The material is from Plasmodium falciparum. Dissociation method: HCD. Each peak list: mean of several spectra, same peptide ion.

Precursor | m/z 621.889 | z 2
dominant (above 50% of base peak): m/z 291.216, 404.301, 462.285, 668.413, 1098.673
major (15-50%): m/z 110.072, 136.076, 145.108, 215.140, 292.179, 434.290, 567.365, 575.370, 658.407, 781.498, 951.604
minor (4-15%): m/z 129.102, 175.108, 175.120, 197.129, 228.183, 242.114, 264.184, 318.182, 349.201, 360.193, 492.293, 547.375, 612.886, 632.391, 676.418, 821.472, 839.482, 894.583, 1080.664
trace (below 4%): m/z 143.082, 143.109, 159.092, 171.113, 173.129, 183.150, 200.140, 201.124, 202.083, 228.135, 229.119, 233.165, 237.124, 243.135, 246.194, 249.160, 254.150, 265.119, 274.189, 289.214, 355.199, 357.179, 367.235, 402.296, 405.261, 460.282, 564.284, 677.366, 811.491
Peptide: [+144.1021]-FGLLTYLK[+144.1021]
Assignment confidence: firm
Formula: C56[13C]6H99N11[15N]2O13
Bonds covered: 7 of 7
Order taken from the database: none
Matched peaks:
* 136.076 = imm. Y
* 145.108 = whole tag
* 171.113 = internal-GL
* 197.129 = internal-LT-18
* 215.140 = internal-LT
* 237.124 = internal-TY-28
* 264.184 = a(1)
* 265.119 = internal-TY
* 274.189 = y(1)-17
* 291.216 = y(1)
* 292.179 = b(1)
* 349.201 = b(2)
* 404.301 = y(2)
* 434.290 = a(3)
* 462.285 = b(3)
* 547.375 = a(4)
* 567.365 = y(3)
* 575.370 = b(4)
* 612.886 = p-18^2
* 658.407 = b(5)-18
* 668.413 = y(4)
* 676.418 = b(5)
* 781.498 = y(5)
* 811.491 = a(6)
* 821.472 = b(6)-18
* 839.482 = b(6)
* 894.583 = y(6)
* 951.604 = y(7)